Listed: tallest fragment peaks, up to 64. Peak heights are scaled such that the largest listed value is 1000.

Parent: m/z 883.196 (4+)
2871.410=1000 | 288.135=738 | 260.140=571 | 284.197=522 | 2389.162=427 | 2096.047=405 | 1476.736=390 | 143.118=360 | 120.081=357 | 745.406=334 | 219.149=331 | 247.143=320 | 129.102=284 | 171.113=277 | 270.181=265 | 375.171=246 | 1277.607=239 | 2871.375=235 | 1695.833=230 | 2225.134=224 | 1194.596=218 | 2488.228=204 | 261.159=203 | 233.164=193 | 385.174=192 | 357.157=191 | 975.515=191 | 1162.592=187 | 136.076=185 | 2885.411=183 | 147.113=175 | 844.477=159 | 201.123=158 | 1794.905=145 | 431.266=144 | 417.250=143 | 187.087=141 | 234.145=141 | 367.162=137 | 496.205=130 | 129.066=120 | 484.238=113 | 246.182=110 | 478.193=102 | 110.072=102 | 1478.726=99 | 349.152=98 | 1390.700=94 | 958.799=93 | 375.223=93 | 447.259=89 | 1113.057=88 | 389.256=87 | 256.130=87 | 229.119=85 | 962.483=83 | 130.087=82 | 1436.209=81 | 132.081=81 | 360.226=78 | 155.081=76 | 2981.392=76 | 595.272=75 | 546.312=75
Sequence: unknown
Measured neutral mass: 3528.755 Da

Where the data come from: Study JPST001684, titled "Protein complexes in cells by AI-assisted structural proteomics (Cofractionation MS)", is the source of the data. Sampled organism(s): Bacillus subtilis subsp. subtilis str. 168. Recorded for this sample: strain: 168. Peptides were generated by digestion with trypsin. Spectra from Q Exactive.